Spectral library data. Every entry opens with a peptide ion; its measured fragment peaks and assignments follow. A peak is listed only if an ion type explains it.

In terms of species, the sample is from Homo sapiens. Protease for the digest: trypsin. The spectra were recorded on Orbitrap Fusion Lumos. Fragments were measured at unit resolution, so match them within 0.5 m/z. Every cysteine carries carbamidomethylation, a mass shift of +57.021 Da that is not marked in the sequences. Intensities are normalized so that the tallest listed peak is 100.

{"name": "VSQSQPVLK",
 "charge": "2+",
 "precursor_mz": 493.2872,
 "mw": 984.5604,
 "masses": [671.3, 456.2, 886.4, 799.4, 159.0, 887.4, 672.3, 187.0, 800.4, 457.2, 260.1, 147.1, 129.0, 869.3, 868.4, 443.9, 484.5, 297.2, 567.3, 169.0, 400.3, 781.4],
 "heights": [100, 97, 93, 53, 44, 43, 41, 37, 28, 28, 26, 26, 18, 17, 16, 16, 16, 15, 15, 14, 12, 12],
 "annotation": ["y_6", "y_4", "y_8", "y_7", "a_2", "y_8 iso1", "y_6 iso1", "b_2", "y_7 iso1", "y_4 iso1", "y_2", "y_1", "y_1-H2O", "y_8-NH3", "y_8-H2O", "y_8^2", "parent-H2O^2", "b_3-H2O", "y_5-NH3", "b_2-H2O", "y_7^2", "y_7-H2O"]}
Match confidence: very strong